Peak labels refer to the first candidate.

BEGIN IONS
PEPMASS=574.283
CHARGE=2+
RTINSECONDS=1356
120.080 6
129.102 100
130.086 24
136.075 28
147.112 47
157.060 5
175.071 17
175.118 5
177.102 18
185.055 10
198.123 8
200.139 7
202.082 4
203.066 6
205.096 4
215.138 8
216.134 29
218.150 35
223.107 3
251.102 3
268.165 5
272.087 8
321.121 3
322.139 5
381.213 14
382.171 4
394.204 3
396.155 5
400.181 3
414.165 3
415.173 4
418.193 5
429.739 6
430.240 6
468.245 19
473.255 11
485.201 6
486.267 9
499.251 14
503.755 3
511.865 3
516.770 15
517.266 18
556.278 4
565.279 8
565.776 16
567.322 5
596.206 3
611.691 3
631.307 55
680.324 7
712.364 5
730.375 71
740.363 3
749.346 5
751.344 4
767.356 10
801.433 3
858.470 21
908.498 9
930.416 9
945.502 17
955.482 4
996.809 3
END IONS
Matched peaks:
147.112 → y1 +K
218.150 → y2 +A
381.213 → y3 +Y
468.245 → y4 +S
631.307 → y5 +Y
730.375 → y6 +V
858.470 → y7 +K
429.739 → y7²⁺
945.502 → y8 +S
473.255 → y8²⁺
516.770 → y9²⁺ +S
203.066 → b2 +DS
418.193 → b4 +SK
680.324 → b6 +VY
767.356 → b7 +S
930.416 → b8 +Y
129.102 → y1-H2O
130.086 → y1-NH3
200.139 → y2-H2O
712.364 → y6-H2O
185.055 → b2-H2O
272.087 → b3-H2O
400.181 → b4-H2O
499.251 → b5-H2O
749.346 → b7-H2O
175.071 → a2
565.279 → prec-H2O²⁺
565.776 → prec-NH3²⁺
198.123 → internal SK-H2O
216.134 → internal SK
223.107 → internal YS-CO
251.102 → internal YS
322.139 → internal SYA
396.155 → internal YSY-H2O
414.165 → internal YSY
485.201 → internal YSYA
136.075 → imm Y
430.240 → y7²⁺ M+1
Proposed peptide: DSSKVYSYAK (0.99)
PTMs: none; Chemical formula: C51H78N12O18; Bonds covered: 9 of 9; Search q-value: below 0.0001; Protein: AAA ATPase, central domain protein (Fjoh_3059, A5FFF0)

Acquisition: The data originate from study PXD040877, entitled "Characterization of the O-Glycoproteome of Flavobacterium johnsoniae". The sample was sourced from Flavobacterium johnsoniae UW101. Conditions of this sample: strain: UW101; extract: SDS-PAGE gel bands, trypsin digest. Protease: trypsin. Instrument of acquisition: Orbitrap Fusion Lumos.